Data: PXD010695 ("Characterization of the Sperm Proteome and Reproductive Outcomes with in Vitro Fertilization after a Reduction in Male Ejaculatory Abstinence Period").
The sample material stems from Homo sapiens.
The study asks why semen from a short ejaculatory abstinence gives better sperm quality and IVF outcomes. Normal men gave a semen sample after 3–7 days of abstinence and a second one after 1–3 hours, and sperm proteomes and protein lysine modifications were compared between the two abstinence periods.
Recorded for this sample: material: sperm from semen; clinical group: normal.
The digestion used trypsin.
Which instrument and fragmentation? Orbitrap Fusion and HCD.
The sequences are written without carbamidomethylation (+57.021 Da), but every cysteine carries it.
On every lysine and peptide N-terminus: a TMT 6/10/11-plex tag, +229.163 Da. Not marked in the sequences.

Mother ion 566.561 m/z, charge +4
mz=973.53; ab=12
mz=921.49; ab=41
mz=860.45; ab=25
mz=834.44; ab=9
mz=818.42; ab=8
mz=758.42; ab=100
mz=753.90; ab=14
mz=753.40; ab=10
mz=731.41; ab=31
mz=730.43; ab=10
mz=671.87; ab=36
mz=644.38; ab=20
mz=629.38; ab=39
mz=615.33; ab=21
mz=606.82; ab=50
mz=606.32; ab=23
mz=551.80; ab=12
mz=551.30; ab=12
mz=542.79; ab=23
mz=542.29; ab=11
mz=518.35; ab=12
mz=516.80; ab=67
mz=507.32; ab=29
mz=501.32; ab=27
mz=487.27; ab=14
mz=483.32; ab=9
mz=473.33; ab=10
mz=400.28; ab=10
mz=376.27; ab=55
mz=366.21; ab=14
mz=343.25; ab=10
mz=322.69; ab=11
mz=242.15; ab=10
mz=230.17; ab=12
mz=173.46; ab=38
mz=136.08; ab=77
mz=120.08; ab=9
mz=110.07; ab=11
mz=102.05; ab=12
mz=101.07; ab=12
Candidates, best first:
  LGTQEYLQQLESHMK, probability 0.99
Bonds covered: 14 of 14 | Source protein: Enhancer of mRNA-decapping protein 4 (EDC4, Q6P2E9)
Fragment annotation:
101.07 → Imm-Q
102.05 → Imm-E
110.07 → Imm-H
136.08 → Imm-Y
230.17 → cleaved tag
242.15 → internal LQ
322.69 → y3^2
343.25 → b1
366.21 → y4^2
376.27 → y1
400.28 → b2
473.33 → a3
483.32 → b3-H2O
487.27 → y6^2
501.32 → b3
507.32 → y2
542.29 → y7-H2O^2
542.79 → y7-NH3^2
551.30 → y7^2
551.80 → y7^2+i
606.32 → y8-H2O^2
606.82 → y8-NH3^2
615.33 → y8^2
629.38 → b4
644.38 → y3
671.87 → y9^2
730.43 → a5
731.41 → y4
753.40 → y10^2
753.90 → y10^2+i
758.42 → b5
860.45 → y5
921.49 → b6
973.53 → y6